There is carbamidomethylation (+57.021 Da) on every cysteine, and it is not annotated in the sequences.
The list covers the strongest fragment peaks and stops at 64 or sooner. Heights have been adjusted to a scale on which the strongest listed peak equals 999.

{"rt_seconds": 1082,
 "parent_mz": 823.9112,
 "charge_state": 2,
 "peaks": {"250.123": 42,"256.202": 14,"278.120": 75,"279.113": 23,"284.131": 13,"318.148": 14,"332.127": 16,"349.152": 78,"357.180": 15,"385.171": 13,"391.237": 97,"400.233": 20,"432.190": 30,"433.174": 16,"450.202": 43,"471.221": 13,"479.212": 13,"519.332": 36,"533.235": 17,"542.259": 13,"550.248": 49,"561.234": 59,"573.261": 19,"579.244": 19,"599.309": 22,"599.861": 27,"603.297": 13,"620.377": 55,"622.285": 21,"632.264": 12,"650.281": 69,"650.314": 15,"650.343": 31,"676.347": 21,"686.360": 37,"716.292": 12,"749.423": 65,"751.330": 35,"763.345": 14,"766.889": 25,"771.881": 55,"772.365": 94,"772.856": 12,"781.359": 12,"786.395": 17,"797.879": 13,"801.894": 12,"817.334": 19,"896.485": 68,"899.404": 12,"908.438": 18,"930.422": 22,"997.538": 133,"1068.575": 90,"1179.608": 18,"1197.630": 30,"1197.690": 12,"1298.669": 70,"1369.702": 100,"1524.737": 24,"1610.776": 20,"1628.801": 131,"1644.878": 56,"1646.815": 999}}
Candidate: NYATEATFETKPFK
Certainty: high
Mods: none; Molecular formula: C76H111N17O24
Identified fragments:
mz,ion
1646.815,precursor
997.538,y8
1369.702,y12
391.237,y3
1068.575,y9
349.152,b3
1298.669,y11
650.281,b6
896.485,y7
749.423,y6
561.234,b5-H2O
620.377,y5
450.202,b4
250.123,a2
519.332,y4
751.330,b7
1197.630,y10
432.190,b4-H2O
766.889,y13++
599.309,y10++
622.285,a6
676.347,y12-H2O++
579.244,b5
1179.608,y10-H2O
433.174,b4-NH3
332.127,b3-NH3
479.212,internal-TFET
632.264,b6-H2O

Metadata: Protein cleavage by trypsin. Run on timsTOF Pro.